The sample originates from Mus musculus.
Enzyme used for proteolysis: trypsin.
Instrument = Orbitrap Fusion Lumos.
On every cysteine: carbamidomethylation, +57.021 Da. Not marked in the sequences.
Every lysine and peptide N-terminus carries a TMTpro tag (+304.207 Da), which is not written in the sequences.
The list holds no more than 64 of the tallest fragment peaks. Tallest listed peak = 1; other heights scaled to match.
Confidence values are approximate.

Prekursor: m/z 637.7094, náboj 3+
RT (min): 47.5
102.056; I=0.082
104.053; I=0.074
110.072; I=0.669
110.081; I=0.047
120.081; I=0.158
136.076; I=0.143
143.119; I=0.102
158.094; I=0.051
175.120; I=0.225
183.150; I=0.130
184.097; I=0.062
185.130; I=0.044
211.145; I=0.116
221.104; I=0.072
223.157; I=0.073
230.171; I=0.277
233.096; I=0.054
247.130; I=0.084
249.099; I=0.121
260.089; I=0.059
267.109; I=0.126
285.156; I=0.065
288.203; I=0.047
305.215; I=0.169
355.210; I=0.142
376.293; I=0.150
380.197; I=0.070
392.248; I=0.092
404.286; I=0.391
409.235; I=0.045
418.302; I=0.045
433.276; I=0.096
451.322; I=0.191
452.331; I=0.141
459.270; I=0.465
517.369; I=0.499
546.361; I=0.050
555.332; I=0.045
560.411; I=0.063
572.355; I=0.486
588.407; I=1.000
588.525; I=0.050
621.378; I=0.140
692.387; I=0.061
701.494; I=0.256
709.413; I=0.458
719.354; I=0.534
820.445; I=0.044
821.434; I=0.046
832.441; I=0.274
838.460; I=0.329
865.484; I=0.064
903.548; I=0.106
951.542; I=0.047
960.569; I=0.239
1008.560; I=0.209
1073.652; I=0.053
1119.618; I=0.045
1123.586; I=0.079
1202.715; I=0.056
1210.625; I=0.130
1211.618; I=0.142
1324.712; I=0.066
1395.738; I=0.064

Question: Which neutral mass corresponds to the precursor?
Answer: Taking the proton mass 1.00728 off the m/z and then multiplying by 3 gives 1910.106 Da.

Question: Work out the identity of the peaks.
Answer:
b3+: 588.407
Imm-H: 110.072
b2+: 517.369
y5+: 572.355
y4+: 459.270
y6+: 709.413
b1+: 404.286
y7+: 838.460
b4+: 701.494
b7+: 960.569
y1+: 175.120
y9+: 1008.560
whole tag: 305.215
a1+: 376.293
y11+ iso1: 1211.618
y6++: 355.210
y11+: 1210.625
internal EH: 267.109
internal EH-H2O: 249.099
b6+: 903.548
Imm-E: 102.056
y10+: 1123.586
internal IEH: 380.197
internal IGN: 285.156
a3+: 560.411
y6-NH3+: 692.387
internal SDG: 260.089
b9+: 1202.715
b8+: 1073.652
y1-NH3+: 158.094
y8+: 951.542
y2+: 288.203
y7-NH3+: 821.434
y5-NH3+: 555.332
y7-H2O+: 820.445
internal LA: 185.130

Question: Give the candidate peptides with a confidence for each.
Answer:
- VLAISDGIEHIGNLR: 99%